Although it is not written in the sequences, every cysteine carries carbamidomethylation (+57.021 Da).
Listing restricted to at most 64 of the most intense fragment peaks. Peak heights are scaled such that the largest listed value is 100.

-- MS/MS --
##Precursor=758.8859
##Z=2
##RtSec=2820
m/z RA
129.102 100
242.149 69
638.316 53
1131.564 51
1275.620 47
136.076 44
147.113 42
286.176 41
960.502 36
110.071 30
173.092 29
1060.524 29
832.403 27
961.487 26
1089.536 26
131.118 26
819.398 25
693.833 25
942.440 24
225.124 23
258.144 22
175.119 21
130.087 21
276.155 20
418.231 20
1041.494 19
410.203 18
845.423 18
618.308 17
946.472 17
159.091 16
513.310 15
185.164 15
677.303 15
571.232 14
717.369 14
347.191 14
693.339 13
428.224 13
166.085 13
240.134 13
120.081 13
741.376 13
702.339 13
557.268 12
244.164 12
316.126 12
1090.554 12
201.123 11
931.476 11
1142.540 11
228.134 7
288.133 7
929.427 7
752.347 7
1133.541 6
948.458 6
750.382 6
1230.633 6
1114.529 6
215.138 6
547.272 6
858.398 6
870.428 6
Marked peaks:
147.113 → y1 +K
276.155 → y2 +E
347.191 → y3 +A
418.231 → y4 +A
547.272 → y5 +E
618.308 → y6 +A
717.369 → y7 +V
832.403 → y8 +D
960.502 → y9 +K
1089.536 → y10 +E
1275.620 → y11 +W
638.316 → y11^2+
702.339 → y12^2+ +Q
242.149 → b2 +LQ
428.224 → b3 +W
557.268 → b4 +E
129.102 → y1-18
130.087 → y1-17
258.144 → y2-18
693.339 → y12-18^2+
693.833 → y12-17^2+
225.124 → b2-17
750.382 → precursor-17^2+
288.133 → internal-WE-28
316.126 → internal-WE
159.091 → immonium W
Suggested sequence: LQWEKDVAEAAEK
Estimated confidence: almost certain, 99%
PTMs: none
Formula: C67H105N17O23
Monoisotopic mass: 1515.7569 Da
Intensity explained: 51%
Backbone bonds with an ion: 12 of 12
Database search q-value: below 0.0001
Taxon: Nasonia vitripennis
Residues the ladder does not order: none

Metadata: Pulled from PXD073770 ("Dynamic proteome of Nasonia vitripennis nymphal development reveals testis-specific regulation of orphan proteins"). Sample organism: Nasonia vitripennis. Proteolytic enzyme: trypsin. Instrument for these spectra: Q Exactive HF.